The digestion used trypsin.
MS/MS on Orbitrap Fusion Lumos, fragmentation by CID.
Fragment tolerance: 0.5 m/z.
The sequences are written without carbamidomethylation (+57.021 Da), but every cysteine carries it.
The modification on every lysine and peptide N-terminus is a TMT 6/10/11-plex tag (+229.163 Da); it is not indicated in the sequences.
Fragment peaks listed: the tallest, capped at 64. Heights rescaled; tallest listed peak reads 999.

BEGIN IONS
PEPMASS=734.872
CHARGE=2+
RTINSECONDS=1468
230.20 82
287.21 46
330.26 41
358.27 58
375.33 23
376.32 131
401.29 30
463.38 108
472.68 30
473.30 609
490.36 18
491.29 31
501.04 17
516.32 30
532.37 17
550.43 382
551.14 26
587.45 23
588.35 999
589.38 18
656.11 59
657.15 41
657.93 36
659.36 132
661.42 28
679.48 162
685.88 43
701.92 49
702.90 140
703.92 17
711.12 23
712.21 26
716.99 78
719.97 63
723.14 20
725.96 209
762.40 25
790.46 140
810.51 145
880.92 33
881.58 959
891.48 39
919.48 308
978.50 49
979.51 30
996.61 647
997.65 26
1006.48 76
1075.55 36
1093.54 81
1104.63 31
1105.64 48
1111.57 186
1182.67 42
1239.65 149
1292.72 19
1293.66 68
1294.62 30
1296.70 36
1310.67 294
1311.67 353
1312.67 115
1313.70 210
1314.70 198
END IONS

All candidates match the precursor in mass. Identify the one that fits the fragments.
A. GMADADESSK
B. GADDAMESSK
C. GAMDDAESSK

Answer: B
The counts of b and y ions that match are 11 for A, 18 for B and 14 for C.

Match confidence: 99%
Fragment matches: 287.21 = b1, 330.26 = a2, 358.27 = b2, 376.32 = y1, 463.38 = y2, 473.30 = b3, 532.37 = y3-18, 550.43 = y3, 588.35 = b4, 589.38 = b4 iso1, 659.36 = b5, 661.42 = y4-18, 679.48 = y4, 725.96 = prec-18(2+), 762.40 = a6, 790.46 = b6, 810.51 = y5, 881.58 = y6, 891.48 = a7, 919.48 = b7, 996.61 = y7, 997.65 = y7 iso1, 1006.48 = b8, 1075.55 = b9-18, 1093.54 = b9, 1111.57 = y8, 1182.67 = y9